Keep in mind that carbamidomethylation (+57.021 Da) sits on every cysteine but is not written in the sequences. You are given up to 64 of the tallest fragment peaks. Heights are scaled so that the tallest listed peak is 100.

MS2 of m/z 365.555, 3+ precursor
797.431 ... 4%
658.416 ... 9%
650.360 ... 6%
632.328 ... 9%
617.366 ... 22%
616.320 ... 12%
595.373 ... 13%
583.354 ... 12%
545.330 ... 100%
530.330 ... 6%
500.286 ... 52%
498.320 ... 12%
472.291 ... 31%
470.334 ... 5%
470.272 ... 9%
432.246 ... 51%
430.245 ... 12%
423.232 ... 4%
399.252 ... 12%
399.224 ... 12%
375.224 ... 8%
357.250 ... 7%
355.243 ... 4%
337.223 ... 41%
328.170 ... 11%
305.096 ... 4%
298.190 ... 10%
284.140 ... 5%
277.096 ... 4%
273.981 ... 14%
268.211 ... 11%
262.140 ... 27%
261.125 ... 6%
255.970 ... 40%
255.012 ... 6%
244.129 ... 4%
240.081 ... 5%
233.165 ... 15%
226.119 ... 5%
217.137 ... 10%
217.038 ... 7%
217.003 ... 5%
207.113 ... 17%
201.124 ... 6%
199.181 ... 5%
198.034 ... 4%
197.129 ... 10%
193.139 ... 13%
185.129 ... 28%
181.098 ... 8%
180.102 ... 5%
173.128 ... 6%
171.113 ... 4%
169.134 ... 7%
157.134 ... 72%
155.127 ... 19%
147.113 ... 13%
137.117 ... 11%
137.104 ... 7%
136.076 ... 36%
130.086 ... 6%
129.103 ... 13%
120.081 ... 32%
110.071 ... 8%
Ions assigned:
155.127,y1 +K[Label:13C(6)15N(2)]
268.211,y2 +I
399.252,y3 +M
498.320,y4 +V
595.373,y5 +P
298.190,y5++
337.223,b3 +R[Label:13C(6)15N(4)]IG
500.286,b4 +Y
137.117,y1-H2O
472.291,a4
328.170,internal-PVM
136.076,imm. Y
First choice: R[Label:13C(6)15N(4)]IGYPVMIK[Label:13C(6)15N(2)]
Certainty: 99%
Modified residues: a heavy SILAC label on R1 and a heavy SILAC label on K9
Elemental formula: C38[13C]12H85N7[15N]6O11S
Monoisotopic mass: 1093.6437 Da
Backbone bonds with an ion: 6 of 8
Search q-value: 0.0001
Taxon: Homo sapiens
Neutral mass: 1093.643 Da
Order not fixed by the main ion series: R1-G3

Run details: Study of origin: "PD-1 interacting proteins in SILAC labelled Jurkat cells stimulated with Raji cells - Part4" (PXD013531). Sample from Homo sapiens. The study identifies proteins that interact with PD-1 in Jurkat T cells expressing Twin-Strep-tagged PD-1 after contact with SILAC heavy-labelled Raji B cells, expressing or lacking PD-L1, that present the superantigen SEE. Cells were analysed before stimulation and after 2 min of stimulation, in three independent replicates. Recorded for this sample: strain: Jurkat T cells with heavy-labelled Raji B cells; material: PD-1-OST affinity-purified complexes from cell lysate; extract: Strep-Tactin affinity purification. Digestion enzyme: trypsin. Measurements were performed with Orbitrap Fusion Lumos as the instrument. Note that fragments of known charge are reported as if singly charged.